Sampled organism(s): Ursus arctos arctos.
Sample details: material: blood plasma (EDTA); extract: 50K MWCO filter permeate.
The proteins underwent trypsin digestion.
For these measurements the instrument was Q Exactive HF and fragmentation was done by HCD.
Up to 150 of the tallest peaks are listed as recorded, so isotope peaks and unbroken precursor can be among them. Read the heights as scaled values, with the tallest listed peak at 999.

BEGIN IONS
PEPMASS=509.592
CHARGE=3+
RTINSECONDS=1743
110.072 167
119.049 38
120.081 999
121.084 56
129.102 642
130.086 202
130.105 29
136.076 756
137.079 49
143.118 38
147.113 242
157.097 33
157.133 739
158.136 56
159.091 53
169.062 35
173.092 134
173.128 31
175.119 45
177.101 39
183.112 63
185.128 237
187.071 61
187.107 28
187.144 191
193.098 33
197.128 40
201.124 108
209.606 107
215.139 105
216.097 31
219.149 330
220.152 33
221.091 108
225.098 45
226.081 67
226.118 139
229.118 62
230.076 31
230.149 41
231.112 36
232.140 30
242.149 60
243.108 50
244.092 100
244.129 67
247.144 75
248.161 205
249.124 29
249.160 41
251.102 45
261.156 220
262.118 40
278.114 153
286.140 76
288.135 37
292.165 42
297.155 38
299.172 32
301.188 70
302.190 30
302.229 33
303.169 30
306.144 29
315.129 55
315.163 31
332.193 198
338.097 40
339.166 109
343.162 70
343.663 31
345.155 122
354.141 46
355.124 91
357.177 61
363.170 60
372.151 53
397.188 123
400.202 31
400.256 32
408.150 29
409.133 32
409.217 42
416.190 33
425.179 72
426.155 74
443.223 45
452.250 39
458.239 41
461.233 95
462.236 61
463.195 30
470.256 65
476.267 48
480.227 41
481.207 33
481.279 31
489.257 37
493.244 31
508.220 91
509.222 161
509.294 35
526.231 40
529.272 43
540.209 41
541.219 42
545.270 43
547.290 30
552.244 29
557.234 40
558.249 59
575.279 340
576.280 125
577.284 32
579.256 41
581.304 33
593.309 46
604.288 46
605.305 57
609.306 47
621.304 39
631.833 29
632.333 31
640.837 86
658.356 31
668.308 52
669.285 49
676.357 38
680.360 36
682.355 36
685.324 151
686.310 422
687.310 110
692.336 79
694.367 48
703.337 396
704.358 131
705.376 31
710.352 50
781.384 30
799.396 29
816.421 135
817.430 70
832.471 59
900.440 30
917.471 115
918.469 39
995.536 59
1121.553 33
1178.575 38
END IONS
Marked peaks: 147.113 [y1 +K], 261.156 [y2 +N], 332.193 [y3 +A], 461.233 [y4 +E], 575.279 [y5 +N], 703.337 [y6 +Q], 816.421 [y7 +I], 917.471 [y8 +T], 1121.553 [y10 +GF], 1178.575 [y11 +G], 185.128 [b2 +AL], 609.306 [b6], 710.352 [b7 +T], 129.102 [y1-H2O], 130.086 [y1-NH3], 244.129 [y2-NH3], 315.163 [y3-NH3], 443.223 [y4-H2O], 558.249 [y5-NH3], 685.324 [y6-H2O], 686.310 [y6-NH3], 799.396 [y7-NH3], 400.202 [y7-NH3++], 900.440 [y8-NH3], 692.336 [b7-H2O], 157.133 [a2], 581.304 [a6], 682.355 [a7], 187.144 [internal TI-CO], 193.098 [internal YG-CO], 197.128 [internal TI-H2O], 215.139 [internal TI], 216.097 [internal NE-CO], 221.091 [internal YG], 226.081 [internal NE-H2O], 231.112 [internal FT-H2O], 242.149 [internal IQ], 243.108 [internal QN], 244.092 [internal NE], 249.124 [internal FT], 262.118 [internal GGF], 278.114 [internal YGG], 288.135 [internal GFT-H2O], 306.144 [internal GFT], 315.129 [internal NEA], 354.141 [internal QNE-H2O], 372.151 [internal QNE], 425.179 [internal YGGF], 120.081 [immonium F], 136.076 [immonium Y], 121.084 [immonium F isotope], 130.105 [y1-H2O isotope], 137.079 [immonium Y isotope], 158.136 [a2 isotope], 462.236 [y4 isotope], 576.280 [y5 isotope], 577.284 [y5 2nd isotope], 687.310 [y6-NH3 isotope], 817.430 [y7 isotope], 918.469 [y8 isotope]
ID: ALYGGFTIQNEANK isolated at M+1
Est. probability: 99%
Modified residues: none | Molecular formula: C68H104N18O22 | Matched intensity: 62% | Neutral mass: 1525.754 Da (M+1 peak)